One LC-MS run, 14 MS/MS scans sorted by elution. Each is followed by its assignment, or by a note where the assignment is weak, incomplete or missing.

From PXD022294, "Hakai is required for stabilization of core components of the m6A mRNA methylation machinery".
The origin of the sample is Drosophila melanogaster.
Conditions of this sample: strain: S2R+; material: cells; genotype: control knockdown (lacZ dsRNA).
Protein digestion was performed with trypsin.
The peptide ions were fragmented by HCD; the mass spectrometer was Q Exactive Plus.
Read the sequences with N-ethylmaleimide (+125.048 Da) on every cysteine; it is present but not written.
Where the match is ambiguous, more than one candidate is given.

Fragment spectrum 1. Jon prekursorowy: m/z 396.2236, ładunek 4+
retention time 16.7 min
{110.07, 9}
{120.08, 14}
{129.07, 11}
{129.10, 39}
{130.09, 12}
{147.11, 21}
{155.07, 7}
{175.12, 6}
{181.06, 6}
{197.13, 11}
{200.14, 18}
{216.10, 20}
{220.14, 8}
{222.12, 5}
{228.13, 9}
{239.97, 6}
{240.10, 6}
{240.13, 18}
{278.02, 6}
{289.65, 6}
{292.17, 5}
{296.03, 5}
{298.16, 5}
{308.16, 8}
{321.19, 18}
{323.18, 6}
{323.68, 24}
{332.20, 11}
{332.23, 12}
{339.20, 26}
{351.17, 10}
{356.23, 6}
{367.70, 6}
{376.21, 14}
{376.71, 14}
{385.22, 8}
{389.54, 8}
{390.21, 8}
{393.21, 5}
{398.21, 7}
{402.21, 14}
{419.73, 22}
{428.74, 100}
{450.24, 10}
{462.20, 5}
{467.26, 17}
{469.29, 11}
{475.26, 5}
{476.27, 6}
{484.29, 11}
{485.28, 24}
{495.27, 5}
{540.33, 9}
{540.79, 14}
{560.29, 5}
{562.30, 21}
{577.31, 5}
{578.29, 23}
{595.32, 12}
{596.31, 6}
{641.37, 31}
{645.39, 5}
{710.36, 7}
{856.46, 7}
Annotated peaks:
- 147.11: y1 +K
- 332.23: y3 +GK
- 469.29: y4 +H
- 540.33: y5 +A
- 641.37: y6 +T
- 321.19: y6^2
- 385.22: y7^2 +Q
- 856.46: y8 +S
- 428.74: y8^2
- 485.28: b4
- 129.10: y1-18
- 130.09: y1-17
- 376.21: y7-18^2
- 376.71: y7-17^2
- 419.73: y8-18^2
- 476.27: y9-18^2
- 540.79: y10-17^2
- 240.13: b2-18
- 339.20: b3-18
- 467.26: b4-18
- 595.32: b5-18
- 298.16: b5-18^2
- 200.14: VQ-28 internal
- 216.10: SQ internal
- 228.13: VQ internal
- 323.18: HGK internal
- 356.23: KVQ internal
- 484.29: KVQQ internal
- 110.07: H immonium
Matches:
#1 EKVQQISQTAHGKK (prob. 0.99)
Mods: none | Theoretical neutral mass: 1580.8635 Da | Precursor error: +1.2 ppm | Share of listed intensity explained: 63% | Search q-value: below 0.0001 | Measured neutral mass: 1580.865 Da

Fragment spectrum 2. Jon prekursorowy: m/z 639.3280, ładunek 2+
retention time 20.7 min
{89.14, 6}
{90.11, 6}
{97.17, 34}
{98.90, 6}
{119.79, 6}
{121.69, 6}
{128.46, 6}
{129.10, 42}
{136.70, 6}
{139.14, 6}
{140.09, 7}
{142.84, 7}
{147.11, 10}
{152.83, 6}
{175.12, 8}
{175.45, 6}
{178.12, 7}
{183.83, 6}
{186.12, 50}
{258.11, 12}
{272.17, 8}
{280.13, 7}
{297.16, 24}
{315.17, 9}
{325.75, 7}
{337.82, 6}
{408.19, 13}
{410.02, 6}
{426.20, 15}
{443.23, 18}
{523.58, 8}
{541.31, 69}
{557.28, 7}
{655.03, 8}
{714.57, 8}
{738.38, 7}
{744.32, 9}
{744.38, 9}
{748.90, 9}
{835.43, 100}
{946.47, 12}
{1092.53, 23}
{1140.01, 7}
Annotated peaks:
- 147.11: y1 +K
- 738.38: y7
- 835.43: y8 +P
- 1092.53: y10 +EQ
- 186.12: b2 +GK
- 315.17: b3 +E
- 443.23: b4 +Q
- 129.10: y1-18
- 946.47: y9-17
- 297.16: b3-18
- 426.20: b4-17
- 258.11: EQ internal
Matches:
#1 GKEQPGYQAATK (prob. 0.90)
Mods: none | Theoretical neutral mass: 1276.6412 Da | Precursor error: +0.2 ppm | Share of listed intensity explained: 51% | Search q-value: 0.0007 | Measured neutral mass: 1276.641 Da

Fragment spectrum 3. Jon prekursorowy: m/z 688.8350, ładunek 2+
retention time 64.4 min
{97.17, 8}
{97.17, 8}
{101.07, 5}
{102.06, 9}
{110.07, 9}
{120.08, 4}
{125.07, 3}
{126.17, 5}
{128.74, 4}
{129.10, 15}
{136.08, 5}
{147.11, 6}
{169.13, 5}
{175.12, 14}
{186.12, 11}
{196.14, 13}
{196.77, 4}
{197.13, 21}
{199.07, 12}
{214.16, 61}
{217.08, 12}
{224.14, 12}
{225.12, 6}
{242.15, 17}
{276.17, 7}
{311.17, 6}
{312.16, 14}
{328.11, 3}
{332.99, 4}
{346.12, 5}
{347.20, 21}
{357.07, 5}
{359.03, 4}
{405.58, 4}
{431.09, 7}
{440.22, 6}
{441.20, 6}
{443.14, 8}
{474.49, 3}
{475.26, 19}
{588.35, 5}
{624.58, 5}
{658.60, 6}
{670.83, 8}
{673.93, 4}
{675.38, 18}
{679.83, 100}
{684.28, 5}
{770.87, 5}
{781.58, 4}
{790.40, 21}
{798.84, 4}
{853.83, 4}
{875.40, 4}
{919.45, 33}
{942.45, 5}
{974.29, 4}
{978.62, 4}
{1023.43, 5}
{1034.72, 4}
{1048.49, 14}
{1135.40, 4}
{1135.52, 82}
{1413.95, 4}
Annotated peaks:
- 175.12: y1 +R
- 276.17: y2 +T
- 347.20: y3 +A
- 475.26: y4 +Q
- 588.35: y5 +I
- 675.38: y6 +S
- 790.40: y7 +D
- 919.45: y8 +E
- 1048.49: y9 +E
- 1135.52: y10 +S
- 242.15: b2 +QI
- 224.14: b2-18
- 225.12: b2-17
- 311.17: b3-18
- 312.16: b3-17
- 440.22: b4-18
- 441.20: b4-17
- 684.28: b6-18
- 101.07: a1
- 214.16: a2
- 679.83: precursor-18^2
- 199.07: SE-18 internal
- 217.08: SE internal
- 328.11: SEE-18 internal
- 346.12: SEE internal
- 102.06: E immonium
Matches:
#1 QISEEDSIQATR (prob. 0.99)
Mods: none | Theoretical neutral mass: 1375.6579 Da | Precursor error: -1.8 ppm | Share of listed intensity explained: 69% | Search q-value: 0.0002 | Measured neutral mass: 1375.655 Da

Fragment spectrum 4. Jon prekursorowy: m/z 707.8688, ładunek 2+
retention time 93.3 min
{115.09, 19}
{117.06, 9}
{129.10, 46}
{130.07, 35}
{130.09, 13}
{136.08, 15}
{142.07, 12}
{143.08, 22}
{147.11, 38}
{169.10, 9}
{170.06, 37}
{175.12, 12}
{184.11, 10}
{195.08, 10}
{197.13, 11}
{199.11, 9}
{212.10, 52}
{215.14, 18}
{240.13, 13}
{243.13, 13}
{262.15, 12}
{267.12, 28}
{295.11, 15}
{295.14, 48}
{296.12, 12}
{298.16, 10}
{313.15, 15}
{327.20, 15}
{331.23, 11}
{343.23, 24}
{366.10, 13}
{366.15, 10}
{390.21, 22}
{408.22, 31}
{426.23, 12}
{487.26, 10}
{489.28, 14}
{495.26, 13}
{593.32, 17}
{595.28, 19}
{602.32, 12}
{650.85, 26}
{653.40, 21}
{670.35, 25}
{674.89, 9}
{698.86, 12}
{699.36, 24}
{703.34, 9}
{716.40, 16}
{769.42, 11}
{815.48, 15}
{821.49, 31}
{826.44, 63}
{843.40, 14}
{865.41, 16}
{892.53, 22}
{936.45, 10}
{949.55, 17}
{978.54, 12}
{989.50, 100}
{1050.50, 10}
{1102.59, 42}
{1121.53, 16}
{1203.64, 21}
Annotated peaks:
- 147.11: y1 +K
- 331.23: y3 +AI
- 670.35: y6 +SHD
- 769.42: y7 +V
- 826.44: y8 +G
- 989.50: y9 +Y
- 495.26: y9^2
- 1102.59: y10 +L
- 1203.64: y11 +T
- 602.32: y11^2
- 650.85: y12^2 +P
- 212.10: b2 +NP
- 313.15: b3 +T
- 426.23: b4 +L
- 129.10: y1-18
- 130.09: y1-17
- 593.32: y11-18^2
- 195.08: b2-17
- 295.14: b3-18
- 296.12: b3-17
- 408.22: b4-18
- 184.11: a2
- 698.86: precursor-18^2
- 699.36: precursor-17^2
- 197.13: TL-18 internal
- 199.11: PT internal
- 215.14: TL internal
- 136.08: Y immonium
Matches:
#1 NPTLYGVSHDAIK (prob. 0.99)
Mods: none | Theoretical neutral mass: 1413.7252 Da | Precursor error: -1.5 ppm | Share of listed intensity explained: 55% | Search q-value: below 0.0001 | Measured neutral mass: 1413.723 Da

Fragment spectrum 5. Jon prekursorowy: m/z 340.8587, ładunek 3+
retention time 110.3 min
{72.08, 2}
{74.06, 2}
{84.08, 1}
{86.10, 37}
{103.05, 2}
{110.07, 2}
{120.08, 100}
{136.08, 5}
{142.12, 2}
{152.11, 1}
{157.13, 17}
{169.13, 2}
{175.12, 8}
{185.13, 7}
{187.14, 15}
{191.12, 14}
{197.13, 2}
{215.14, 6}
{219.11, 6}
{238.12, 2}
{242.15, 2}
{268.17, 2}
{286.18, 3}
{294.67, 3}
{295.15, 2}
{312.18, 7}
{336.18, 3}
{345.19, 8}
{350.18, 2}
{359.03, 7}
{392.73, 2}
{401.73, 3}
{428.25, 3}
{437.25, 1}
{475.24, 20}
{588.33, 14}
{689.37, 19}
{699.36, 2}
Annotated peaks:
- 175.12: y1 +R
- 312.18: y2 +H
- 475.24: y3 +Y
- 238.12: y3^2
- 588.33: y4 +I
- 294.67: y4^2
- 689.37: y5 +T
- 345.19: y5^2
- 401.73: y6^2 +L
- 437.25: y7^2 +A
- 219.11: b2 +FA
- 295.15: y2-17
- 336.18: y5-18^2
- 392.73: y6-18^2
- 428.25: y7-18^2
- 191.12: a2
- 157.13: AL-28 internal
- 185.13: AL internal
- 187.14: LT-28 internal
- 197.13: LT-18 internal
- 215.14: LT internal
- 268.17: ALT-18 internal
- 286.18: ALT internal
- 74.06: T immonium
- 86.10: L/I immonium
- 110.07: H immonium
- 120.08: F immonium
- 136.08: Y immonium
Matches:
#1 FALTIYHR (prob. 0.99)
Mods: none | Theoretical neutral mass: 1019.5553 Da | Precursor error: -1.0 ppm | Share of listed intensity explained: 93% | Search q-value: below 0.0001 | Measured neutral mass: 1019.554 Da

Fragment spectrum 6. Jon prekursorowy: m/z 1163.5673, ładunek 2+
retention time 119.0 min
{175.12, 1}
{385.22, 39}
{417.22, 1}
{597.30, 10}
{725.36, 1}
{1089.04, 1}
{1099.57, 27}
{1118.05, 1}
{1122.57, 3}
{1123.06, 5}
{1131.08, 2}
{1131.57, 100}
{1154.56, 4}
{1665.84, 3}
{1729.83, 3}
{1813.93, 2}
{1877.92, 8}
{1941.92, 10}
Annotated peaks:
- 175.12: y1 +R
- 417.22: y3 +NQ
- 1729.83: y14
- 1941.92: y16 +PD
- 385.22: b3 +RLD
- 597.30: b5 +PD
- 725.36: b6 +Q
- 1665.84: y14-64
- 1877.92: y16-64
- 1131.57: precursor-64^2
- 1154.56: precursor-18^2
Matches:
#1 RLDPDQM[Oxidation]PNPIQVM[Oxidation]IENQR (prob. 0.90)
Mods: oxidation on M7 and oxidation on M14 | Theoretical neutral mass: 2325.1206 Da | Precursor error: -0.2 ppm | Share of listed intensity explained: 82% | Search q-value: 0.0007 | Measured neutral mass: 2325.120 Da

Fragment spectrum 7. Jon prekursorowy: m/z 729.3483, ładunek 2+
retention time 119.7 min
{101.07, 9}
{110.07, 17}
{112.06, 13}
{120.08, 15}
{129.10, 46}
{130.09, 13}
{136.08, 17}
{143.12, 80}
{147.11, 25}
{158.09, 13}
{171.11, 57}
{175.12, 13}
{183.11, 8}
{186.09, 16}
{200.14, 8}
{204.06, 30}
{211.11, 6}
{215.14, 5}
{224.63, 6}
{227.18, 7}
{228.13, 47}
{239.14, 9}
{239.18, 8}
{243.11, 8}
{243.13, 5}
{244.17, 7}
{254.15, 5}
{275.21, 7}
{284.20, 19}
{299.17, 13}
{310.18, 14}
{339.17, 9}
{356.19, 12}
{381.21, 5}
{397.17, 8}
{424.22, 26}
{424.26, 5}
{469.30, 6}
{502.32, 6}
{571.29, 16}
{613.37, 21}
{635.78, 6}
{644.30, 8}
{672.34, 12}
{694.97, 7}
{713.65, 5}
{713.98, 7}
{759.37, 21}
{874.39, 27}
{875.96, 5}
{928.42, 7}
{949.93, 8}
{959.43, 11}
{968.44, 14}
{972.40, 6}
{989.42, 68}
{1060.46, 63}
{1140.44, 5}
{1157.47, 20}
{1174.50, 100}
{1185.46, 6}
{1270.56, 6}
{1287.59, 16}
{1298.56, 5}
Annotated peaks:
- 147.11: y1 +K
- 310.18: y2 +Y
- 424.22: y3 +N
- 571.29: y4 +F
- 672.34: y5 +T
- 759.37: y6 +S
- 874.39: y7 +D
- 989.42: y8 +D
- 1060.46: y9 +A
- 1174.50: y10 +N
- 1287.59: y11 +I
- 644.30: y11^2
- 171.11: b2 +GI
- 284.20: b3 +I
- 129.10: y1-18
- 130.09: y1-17
- 972.40: y8-17
- 1157.47: y10-17
- 1270.56: y11-17
- 635.78: y11-17^2
- 381.21: b4-17
- 143.12: a2
- 158.09: NA-28 internal
- 186.09: NA internal
- 200.14: IN-28 internal
- 227.18: II internal
- 228.13: IN internal
- 299.17: INA internal
- 120.08: F immonium
- 136.08: Y immonium
Matches:
#1 GIINADDSTFNYK (prob. 0.99)
Mods: none | Theoretical neutral mass: 1456.6834 Da | Precursor error: -0.9 ppm | Share of listed intensity explained: 72% | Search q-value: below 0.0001 | Measured neutral mass: 1456.682 Da

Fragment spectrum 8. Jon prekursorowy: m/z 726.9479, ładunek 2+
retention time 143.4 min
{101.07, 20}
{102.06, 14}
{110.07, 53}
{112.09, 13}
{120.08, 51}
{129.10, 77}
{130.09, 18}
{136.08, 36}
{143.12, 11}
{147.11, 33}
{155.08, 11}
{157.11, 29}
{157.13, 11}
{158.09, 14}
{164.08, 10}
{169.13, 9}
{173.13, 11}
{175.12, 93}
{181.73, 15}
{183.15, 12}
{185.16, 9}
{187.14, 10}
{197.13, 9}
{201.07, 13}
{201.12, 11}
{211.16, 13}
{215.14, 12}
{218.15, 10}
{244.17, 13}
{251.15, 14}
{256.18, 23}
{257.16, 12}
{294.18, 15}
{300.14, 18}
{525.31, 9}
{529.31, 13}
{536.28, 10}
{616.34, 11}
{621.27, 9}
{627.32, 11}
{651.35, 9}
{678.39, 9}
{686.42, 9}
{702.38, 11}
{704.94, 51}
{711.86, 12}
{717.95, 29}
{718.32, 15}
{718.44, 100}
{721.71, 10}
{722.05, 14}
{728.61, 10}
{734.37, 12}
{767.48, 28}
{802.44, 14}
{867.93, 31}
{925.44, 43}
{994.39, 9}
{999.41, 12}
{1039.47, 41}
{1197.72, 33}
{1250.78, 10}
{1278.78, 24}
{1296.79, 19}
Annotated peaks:
- 175.12: y1 +R
- 686.42: y6
- 1197.72: y11
- 1296.79: y12 +V
- 256.18: b2 +RV
- 767.48: b7
- 1278.78: b12
- 157.11: y1-18
- 158.09: y1-17
- 257.16: y2-17
- 1250.78: a12
- 717.95: precursor-18^2
- 718.44: precursor-17^2
- 112.09: R-17 immonium
Matches:
#1 RVPTSLIPTTLVR (prob. 0.90)
Mods: none | Theoretical neutral mass: 1451.8824 Da | Precursor error: -0.8 ppm | Share of listed intensity explained: 32% | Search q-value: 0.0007 | Measured neutral mass: 1451.881 Da

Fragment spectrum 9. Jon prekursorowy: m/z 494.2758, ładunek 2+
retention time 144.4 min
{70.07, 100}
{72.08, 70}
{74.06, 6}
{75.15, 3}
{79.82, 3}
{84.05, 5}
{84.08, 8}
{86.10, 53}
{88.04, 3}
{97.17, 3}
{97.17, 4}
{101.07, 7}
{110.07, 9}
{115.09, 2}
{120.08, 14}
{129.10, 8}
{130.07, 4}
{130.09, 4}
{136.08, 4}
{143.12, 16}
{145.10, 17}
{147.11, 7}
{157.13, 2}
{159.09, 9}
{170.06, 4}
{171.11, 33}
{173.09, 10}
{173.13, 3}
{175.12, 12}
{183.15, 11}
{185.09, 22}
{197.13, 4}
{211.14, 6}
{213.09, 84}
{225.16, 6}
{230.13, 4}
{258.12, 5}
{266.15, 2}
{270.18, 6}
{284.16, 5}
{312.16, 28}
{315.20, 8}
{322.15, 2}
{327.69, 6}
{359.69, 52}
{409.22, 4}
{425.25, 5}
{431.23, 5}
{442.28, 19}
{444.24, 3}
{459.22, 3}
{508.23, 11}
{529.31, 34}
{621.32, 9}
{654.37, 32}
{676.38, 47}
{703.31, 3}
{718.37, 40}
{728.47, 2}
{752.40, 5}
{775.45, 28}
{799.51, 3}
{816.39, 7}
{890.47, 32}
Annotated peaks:
- 175.12: y1 +R
- 322.15: y2 +M[Oxidation]
- 508.23: y3 +W
- 621.32: y4 +L
- 718.37: y5 +P
- 359.69: y5^2
- 409.22: y6^2 +V
- 171.11: b2 +GL
- 270.18: b3 +V
- 444.24: y3-64
- 654.37: y5-64
- 327.69: y5-64^2
- 143.12: a2
- 183.15: PL-28 internal
- 197.13: VP internal
- 211.14: PL internal
- 70.07: P immonium
- 72.08: V immonium
- 86.10: L/I immonium
- 159.09: W immonium
Matches:
#1 GLVPLWM[Oxidation]R (prob. 0.99)
Mods: oxidation on M7 | Theoretical neutral mass: 986.5372 Da | Precursor error: -0.1 ppm | Share of listed intensity explained: 50% | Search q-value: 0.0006 | Measured neutral mass: 986.537 Da

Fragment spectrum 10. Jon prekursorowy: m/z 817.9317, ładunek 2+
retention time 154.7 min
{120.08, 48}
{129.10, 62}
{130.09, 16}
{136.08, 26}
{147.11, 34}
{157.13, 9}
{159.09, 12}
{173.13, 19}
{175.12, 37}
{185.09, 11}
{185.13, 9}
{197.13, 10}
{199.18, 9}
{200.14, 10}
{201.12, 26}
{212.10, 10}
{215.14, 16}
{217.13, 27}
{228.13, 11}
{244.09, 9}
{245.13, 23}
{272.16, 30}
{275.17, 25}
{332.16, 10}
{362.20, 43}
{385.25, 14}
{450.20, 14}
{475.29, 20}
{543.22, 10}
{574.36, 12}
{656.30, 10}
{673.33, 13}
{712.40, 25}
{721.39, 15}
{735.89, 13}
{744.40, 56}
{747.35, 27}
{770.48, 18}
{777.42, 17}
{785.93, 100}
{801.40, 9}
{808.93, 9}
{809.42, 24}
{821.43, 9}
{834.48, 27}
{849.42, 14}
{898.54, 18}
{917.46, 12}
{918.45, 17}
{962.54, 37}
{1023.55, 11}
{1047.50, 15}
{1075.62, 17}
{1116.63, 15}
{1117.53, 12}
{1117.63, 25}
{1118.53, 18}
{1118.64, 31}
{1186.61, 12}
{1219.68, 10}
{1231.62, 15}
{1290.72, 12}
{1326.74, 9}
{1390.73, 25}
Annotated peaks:
- 147.11: y1 +K
- 275.17: y3 +GA
- 362.20: y4 +S
- 475.29: y5 +L
- 574.36: y6 +V
- 721.39: y7 +M[Oxidation]
- 834.48: y8 +L
- 962.54: y9 +Q
- 1075.62: y10 +L
- 1390.73: y13 +SNN
- 744.40: y14^2 +P
- 245.13: b2 +FP
- 332.16: b3 +S
- 673.33: b6 +NNL
- 129.10: y1-18
- 130.09: y1-17
- 200.14: y2-18
- 201.12: y2-17
- 770.48: y8-64
- 898.54: y9-64
- 1326.74: y13-64
- 712.40: y14-64^2
- 735.89: y14-17^2
- 543.22: b5-17
- 656.30: b6-17
- 217.13: a2
- 785.93: precursor-64^2
- 808.93: precursor-18^2
- 809.42: precursor-17^2
- 185.09: PS internal
- 228.13: NL internal
- 120.08: F immonium
Matches:
#1 FPSNNLQLM[Oxidation]VLSGAK (prob. 0.99)
Mods: oxidation on M9 | Theoretical neutral mass: 1633.8498 Da | Precursor error: -0.6 ppm | Share of listed intensity explained: 62% | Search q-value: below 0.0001 | Measured neutral mass: 1633.849 Da

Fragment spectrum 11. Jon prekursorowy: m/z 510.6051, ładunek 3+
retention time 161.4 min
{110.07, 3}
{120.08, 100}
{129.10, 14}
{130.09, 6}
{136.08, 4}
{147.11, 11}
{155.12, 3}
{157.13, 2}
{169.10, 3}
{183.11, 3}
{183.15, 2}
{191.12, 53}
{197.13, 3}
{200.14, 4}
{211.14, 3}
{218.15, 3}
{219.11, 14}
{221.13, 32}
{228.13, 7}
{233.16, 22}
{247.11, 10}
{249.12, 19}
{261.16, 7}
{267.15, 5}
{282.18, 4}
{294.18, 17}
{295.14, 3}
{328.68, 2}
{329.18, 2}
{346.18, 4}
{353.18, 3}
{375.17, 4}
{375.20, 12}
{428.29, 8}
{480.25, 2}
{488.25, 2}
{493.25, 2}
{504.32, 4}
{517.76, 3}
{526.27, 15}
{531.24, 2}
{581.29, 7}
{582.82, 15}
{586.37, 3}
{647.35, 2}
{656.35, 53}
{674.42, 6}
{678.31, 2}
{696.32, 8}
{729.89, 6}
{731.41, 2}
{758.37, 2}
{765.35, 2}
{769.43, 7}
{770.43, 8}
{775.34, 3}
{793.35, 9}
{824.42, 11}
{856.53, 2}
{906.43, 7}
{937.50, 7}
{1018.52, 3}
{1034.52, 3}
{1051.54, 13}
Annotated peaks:
- 147.11: y1 +K
- 294.18: y2 +F
- 480.25: y4 +GE
- 581.29: y5 +T
- 696.32: y6 +D
- 824.42: y7 +K
- 937.50: y8 +L
- 1051.54: y9 +N
- 526.27: y9^2
- 582.82: y10^2 +I
- 656.35: y11^2 +F
- 729.89: y12^2 +F
- 219.11: b2 +AF
- 129.10: y1-18
- 130.09: y1-17
- 678.31: y6-18
- 1034.52: y9-17
- 517.76: y9-17^2
- 647.35: y11-18^2
- 191.12: a2
- 200.14: IN-28 internal
- 228.13: IN internal
- 233.16: FI-28 internal
- 261.16: FI internal
- 267.15: FF-28 internal
- 295.14: FF internal
- 375.20: FIN internal
- 120.08: F immonium
Matches:
#1 AFFINLKDTGEFK (prob. 0.99)
Mods: none | Theoretical neutral mass: 1528.7926 Da | Precursor error: +0.6 ppm | Share of listed intensity explained: 70% | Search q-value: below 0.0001 | Measured neutral mass: 1528.793 Da

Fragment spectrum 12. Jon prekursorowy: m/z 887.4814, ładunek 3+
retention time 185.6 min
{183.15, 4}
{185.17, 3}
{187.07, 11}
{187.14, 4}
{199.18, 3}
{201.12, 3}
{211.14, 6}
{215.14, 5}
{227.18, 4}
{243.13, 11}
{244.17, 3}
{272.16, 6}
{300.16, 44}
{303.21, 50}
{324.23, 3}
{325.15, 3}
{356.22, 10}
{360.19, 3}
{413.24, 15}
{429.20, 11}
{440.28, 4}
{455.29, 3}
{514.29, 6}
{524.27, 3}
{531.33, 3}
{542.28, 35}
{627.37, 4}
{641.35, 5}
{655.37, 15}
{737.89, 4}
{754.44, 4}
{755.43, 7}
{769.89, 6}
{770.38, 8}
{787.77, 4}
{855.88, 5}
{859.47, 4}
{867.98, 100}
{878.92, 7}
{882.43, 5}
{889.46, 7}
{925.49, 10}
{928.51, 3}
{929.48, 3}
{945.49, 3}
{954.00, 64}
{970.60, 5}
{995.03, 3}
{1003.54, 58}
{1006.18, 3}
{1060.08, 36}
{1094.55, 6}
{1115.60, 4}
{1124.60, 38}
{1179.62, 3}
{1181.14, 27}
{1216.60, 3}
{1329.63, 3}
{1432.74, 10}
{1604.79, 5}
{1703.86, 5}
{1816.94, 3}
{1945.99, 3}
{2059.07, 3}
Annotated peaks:
- 303.21: y2 +KR
- 531.33: y4 +ID
- 867.98: y14^2
- 925.49: y15^2 +D
- 954.00: y16^2 +G
- 1003.54: y17^2 +V
- 1060.08: y18^2 +I
- 1124.60: y19^2 +E
- 1181.14: y20^2 +L
- 787.77: y20^3
- 187.07: b2 +DA
- 300.16: b3 +I
- 413.24: b4 +L
- 542.28: b5 +E
- 655.37: b6 +I
- 754.44: b7 +V
- 1179.62: b21^2
- 859.47: y14-17^2
- 945.49: y16-17^2
- 995.03: y17-17^2
- 1115.60: y19-18^2
- 524.27: b5-18
- 272.16: a3
- 514.29: a5
- 627.37: a6
- 187.14: TL-28 internal
- 199.18: IL-28 internal
- 215.14: TL internal
- 227.18: IL internal
- 243.13: LE internal
- 356.22: ILE internal
- 455.29: LEIV internal
Matches:
#1 DAILEIVGDPETLHREVIEIDKR (prob. 0.90)
Mods: none | Theoretical neutral mass: 2659.4181 Da | Precursor error: +1.6 ppm | Share of listed intensity explained: 79% | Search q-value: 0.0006 | Measured neutral mass: 2659.422 Da

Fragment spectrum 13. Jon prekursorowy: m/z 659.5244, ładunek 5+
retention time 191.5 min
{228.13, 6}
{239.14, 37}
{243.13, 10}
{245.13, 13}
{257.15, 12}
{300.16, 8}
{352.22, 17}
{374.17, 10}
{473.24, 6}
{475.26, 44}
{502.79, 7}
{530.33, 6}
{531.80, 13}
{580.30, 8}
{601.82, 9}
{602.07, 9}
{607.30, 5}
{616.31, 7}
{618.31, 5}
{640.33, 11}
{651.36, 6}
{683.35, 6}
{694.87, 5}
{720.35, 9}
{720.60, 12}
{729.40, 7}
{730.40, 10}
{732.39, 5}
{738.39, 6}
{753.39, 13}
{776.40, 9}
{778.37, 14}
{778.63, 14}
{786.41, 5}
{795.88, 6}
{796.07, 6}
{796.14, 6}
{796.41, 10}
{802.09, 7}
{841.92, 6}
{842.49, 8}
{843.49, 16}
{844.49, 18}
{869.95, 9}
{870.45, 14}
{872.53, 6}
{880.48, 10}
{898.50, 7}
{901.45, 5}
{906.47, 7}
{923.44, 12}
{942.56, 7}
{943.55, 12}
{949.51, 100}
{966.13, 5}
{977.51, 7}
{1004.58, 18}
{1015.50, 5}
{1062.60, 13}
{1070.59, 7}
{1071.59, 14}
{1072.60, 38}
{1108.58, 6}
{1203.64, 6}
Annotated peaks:
- 651.36: y5
- 738.39: y6 +S
- 901.45: y7 +Y
- 1015.50: y8 +N
- 694.87: y11^2 +FLL
- 776.40: y12^2 +Y
- 841.92: y13^2 +M
- 607.30: y14^3 +H
- 640.33: y15^3 +V
- 802.09: y19^3
- 300.16: b3 +LAD
Matches:
#1 LADVQSM[Oxidation]EELKDVHMYFLLNYSHELPR (prob. 0.75)
#2 LADVQSMEELKDVHM[Oxidation]YFLLNYSHELPR (prob. 0.15)
Measured neutral mass: 3292.586 Da

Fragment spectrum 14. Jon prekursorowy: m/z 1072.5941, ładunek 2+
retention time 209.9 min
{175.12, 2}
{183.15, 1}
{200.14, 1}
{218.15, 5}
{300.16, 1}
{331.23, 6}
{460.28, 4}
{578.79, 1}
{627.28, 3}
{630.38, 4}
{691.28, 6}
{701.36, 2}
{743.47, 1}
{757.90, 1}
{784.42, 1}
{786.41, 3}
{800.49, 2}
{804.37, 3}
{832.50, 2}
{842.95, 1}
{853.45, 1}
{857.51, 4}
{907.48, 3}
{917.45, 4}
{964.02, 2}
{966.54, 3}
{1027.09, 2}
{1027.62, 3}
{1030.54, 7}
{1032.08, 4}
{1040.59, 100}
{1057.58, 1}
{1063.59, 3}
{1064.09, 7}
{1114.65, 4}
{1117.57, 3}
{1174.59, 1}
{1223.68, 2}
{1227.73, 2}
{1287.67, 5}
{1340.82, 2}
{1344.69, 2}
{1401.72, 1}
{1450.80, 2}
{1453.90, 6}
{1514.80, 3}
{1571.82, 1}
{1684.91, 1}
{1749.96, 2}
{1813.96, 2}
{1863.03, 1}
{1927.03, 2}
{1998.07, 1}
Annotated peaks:
- 218.15: y2 +AK
- 331.23: y3 +I
- 460.28: y4 +E
- 630.38: y6 +GL
- 743.47: y7 +L
- 800.49: y8 +G
- 857.51: y9 +G
- 1027.62: y11 +GL
- 1114.65: y12 +S
- 1227.73: y13 +L
- 1340.82: y14 +L
- 1453.90: y15 +I
- 691.28: b6
- 804.37: b7 +I
- 917.45: b8 +L
- 1030.54: b9 +L
- 1117.57: b10 +S
- 1174.59: b11 +G
- 1287.67: b12 +L
- 1344.69: b13 +G
- 1401.72: b14 +G
- 701.36: b14^2
- 1514.80: b15 +L
- 757.90: b15^2
- 1571.82: b16 +G
- 786.41: b16^2
- 1684.91: b17 +L
- 842.95: b17^2
- 1813.96: b18 +E
- 907.48: b18^2
- 1927.03: b19 +I
- 964.02: b19^2
- 1998.07: b20 +A
- 200.14: y2-18
- 627.28: b6-64
- 853.45: b8-64
- 966.54: b9-64
- 578.79: b11-18^2
- 1223.68: b12-64
- 1450.80: b15-64
- 1749.96: b18-64
- 1863.03: b19-64
- 1040.59: precursor-64^2
- 1063.59: precursor-18^2
- 1064.09: precursor-17^2
- 300.16: GLE internal
Matches:
#1 RM[Oxidation]ANSDILLSGLGGLGLEIAK (prob. 0.99)
Mods: oxidation on M2 | Theoretical neutral mass: 2143.1671 Da | Precursor error: +3.1 ppm | Share of listed intensity explained: 95% | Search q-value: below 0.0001 | Measured neutral mass: 2143.174 Da